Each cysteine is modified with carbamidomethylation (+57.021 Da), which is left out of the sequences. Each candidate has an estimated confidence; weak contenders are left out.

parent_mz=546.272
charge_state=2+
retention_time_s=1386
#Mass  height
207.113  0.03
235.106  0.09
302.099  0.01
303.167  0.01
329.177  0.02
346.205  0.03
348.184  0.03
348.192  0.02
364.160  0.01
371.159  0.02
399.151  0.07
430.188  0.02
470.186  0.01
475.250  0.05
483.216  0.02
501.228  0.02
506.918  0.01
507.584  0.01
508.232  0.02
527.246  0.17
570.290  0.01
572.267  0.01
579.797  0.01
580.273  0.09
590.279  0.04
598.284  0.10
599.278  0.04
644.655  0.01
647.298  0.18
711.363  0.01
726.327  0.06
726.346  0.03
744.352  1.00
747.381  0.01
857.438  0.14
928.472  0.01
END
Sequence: YALPGDEKAQ (prob. 99%)
Formula: C48H74N12O17
Theoretical neutral mass: 1090.5295 Da
Explained intensity: 84%
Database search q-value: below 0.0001
Source protein: NADH-quinone oxidoreductase subunit C (nuoC, Q9A6X2)
Location: 188-197
Species: Caulobacter vibrioides
Observed mass: 1090.529 Da
Stretches of unproven order: K8-Q10
Ion assignments:
ion	m/z
a2	207.113
b2	235.106
internal-GDE	302.099
y3-NH3	329.177
y3	346.205
b3	348.192
y7-NH3²⁺	364.160
internal-PGDE	399.151
y4	475.250
internal-PGDEK	527.246
y5-H2O	572.267
y5	590.279
internal-PGDEKA	598.284
b6-H2O	599.278
y6	647.298
y7-H2O	726.346
y7	744.352
y8	857.438
y9	928.472

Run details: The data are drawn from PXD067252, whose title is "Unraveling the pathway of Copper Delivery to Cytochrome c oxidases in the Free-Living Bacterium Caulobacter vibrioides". The sample was prepared from Caulobacter vibrioides NA1000. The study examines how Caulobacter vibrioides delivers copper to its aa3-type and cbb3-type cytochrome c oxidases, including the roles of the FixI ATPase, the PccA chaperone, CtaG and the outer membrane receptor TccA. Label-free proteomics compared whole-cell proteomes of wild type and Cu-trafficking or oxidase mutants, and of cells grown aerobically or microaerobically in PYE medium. Recorded for this sample: strain: NA1000; material: whole cells. The proteins underwent trypsin digestion. The experiment used timsTOF Pro as its mass spectrometer.